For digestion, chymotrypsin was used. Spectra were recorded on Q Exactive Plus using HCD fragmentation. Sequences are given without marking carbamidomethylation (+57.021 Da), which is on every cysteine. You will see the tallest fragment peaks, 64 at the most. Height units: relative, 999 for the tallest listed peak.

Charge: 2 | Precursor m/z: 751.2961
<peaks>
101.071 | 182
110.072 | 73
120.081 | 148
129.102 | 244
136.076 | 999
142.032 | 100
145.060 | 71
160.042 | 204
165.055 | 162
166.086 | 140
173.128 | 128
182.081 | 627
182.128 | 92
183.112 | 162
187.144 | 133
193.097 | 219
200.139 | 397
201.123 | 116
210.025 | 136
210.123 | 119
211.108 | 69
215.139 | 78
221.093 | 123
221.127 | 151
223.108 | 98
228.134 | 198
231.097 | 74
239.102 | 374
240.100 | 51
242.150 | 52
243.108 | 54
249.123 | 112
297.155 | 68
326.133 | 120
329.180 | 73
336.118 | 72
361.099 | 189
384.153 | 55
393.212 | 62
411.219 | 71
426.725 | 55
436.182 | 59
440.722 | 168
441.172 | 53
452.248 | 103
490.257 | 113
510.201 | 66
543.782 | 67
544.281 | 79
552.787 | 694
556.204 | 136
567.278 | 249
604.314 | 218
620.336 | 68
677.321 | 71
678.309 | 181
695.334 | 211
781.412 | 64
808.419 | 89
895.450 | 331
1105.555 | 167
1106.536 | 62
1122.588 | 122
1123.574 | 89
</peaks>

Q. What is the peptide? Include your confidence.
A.
- YGYGDYSNQQSGY (99%)

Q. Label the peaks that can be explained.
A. y1 (182.081) | y2 (239.102) | y3 (326.133) | b2 (221.093) | b3 (384.153) | b4 (441.172) | b5 (556.204) | y4-H2O (436.182) | a2 (193.097) | int(YGD) (336.118) | imm. Q (101.071) | imm. Y (136.076)

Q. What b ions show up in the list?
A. b2, b3, b4 and b5.

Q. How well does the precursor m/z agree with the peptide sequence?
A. With a calculated m/z of 751.2970, the error comes to -1.1 ppm.

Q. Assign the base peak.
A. At m/z 136.076 the ion is imm. Y, which denotes the immonium ion of tyrosine.